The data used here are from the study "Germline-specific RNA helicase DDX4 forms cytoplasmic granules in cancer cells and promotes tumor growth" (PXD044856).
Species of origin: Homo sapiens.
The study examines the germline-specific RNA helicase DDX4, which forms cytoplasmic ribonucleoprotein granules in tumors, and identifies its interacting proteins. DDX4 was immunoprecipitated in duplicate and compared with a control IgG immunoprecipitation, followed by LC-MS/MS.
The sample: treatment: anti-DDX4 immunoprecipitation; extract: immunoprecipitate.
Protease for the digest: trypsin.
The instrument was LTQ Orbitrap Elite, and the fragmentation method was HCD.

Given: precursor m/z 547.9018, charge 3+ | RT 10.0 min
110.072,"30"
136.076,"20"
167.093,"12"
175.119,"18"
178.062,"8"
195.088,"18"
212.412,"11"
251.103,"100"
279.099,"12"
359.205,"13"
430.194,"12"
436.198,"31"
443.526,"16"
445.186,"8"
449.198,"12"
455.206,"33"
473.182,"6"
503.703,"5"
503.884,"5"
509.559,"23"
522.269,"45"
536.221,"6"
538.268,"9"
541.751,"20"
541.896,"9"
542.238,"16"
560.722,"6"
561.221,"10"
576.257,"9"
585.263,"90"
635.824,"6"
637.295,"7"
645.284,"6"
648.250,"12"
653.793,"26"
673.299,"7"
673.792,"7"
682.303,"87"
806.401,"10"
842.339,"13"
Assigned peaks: 175.12 [y1]; 359.21 [y3]; 522.27 [y4]; 637.30 [y5]; 541.75 [y9 2+]; 585.26 [y10 2+]; 653.79 [y11 2+]; 436.20 [y11 3+]; 682.30 [y12 2+]; 455.21 [y12 3+]; 509.56 [y13 3+]; 279.10 [b2]; 473.18 [b4]; 560.72 [b10 2+]; 576.26 [y10-H2O 2+]; 645.28 [y11-NH3 2+]; 673.30 [y12-H2O 2+]; 673.79 [y12-NH3 2+]; 251.10 [a2]; 445.19 [a4]; 541.90 [p-H2O 3+]; 167.09 [internal GH-CO]; 195.09 [internal GH]; 110.07 [imm. H]; 136.08 [imm. Y]
ID: DYGHSSSRDDYPSR
Certainty: almost certain
PTMs: none
Chemical formula: C67H96N22O27
Monoisotopic mass: 1640.6815 Da
Precursor error: +1.2 ppm
Bonds covered: 9 of 13
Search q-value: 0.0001
Measured neutral mass: 1640.684 Da
Order not shown by the fragments: S6-D9, P12-S13